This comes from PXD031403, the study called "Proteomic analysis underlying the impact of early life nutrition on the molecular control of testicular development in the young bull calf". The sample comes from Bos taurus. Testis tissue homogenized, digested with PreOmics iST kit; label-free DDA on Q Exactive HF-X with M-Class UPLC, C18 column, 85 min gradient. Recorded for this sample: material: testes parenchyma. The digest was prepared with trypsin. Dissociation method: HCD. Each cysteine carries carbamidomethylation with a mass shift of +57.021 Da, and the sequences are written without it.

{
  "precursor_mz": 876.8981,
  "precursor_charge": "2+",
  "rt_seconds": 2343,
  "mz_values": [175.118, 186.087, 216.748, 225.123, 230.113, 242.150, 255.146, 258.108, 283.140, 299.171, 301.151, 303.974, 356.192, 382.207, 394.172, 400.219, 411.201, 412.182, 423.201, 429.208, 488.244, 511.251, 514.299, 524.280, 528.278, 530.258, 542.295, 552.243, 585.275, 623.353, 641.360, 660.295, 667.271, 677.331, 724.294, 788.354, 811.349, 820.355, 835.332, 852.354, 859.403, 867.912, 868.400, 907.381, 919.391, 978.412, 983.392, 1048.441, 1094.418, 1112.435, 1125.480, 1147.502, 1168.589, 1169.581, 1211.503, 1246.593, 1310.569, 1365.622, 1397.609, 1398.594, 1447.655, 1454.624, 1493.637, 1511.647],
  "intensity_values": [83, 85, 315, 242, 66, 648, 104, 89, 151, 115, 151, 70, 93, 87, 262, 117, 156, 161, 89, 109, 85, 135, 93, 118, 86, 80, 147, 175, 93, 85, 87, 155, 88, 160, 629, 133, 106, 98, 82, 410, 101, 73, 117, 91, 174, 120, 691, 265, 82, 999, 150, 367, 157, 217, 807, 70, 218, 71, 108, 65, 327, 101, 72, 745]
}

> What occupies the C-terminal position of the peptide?
Arginine, written R.

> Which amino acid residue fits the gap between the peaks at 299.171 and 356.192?
Observed difference: 57.021. Matching residue: glycine (G). Residue mass: 57.021.

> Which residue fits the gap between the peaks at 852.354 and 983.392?
Gap: 131.038 | Match: methionine (M) | Residue mass: 131.040

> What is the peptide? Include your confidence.
IQGGSVVEMQGDEM[Oxidation]TR
How sure: very high, 99%

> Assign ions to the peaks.
ion	m/z
y1	175.118
y3	423.201
y4	552.243
y5	667.271
y6	724.294
y7	852.354
y8	983.392
y9	1112.435
y10	1211.503
y11	1310.569
y12	1397.609
y13	1454.624
y14	1511.647
y15 2+	820.355
b2	242.150
b3	299.171
b4	356.192
b6	542.295
b7	641.360
y4-CH4SO	488.244
y6-CH4SO	660.295
y7-CH4SO	788.354
y7-NH3	835.332
y8-CH4SO	919.391
y9-CH4SO	1048.441
y9-H2O	1094.418
y10-CH4SO	1147.502
y14-CH4SO	1447.655
y14-H2O	1493.637
y15-H2O 2+	811.349
b2-NH3	225.123
b6-H2O	524.280
b7-H2O	623.353
a6	514.299
int. QG	186.087
int. GGSV	301.151

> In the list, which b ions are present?
b2, b3, b4, b6 and b7.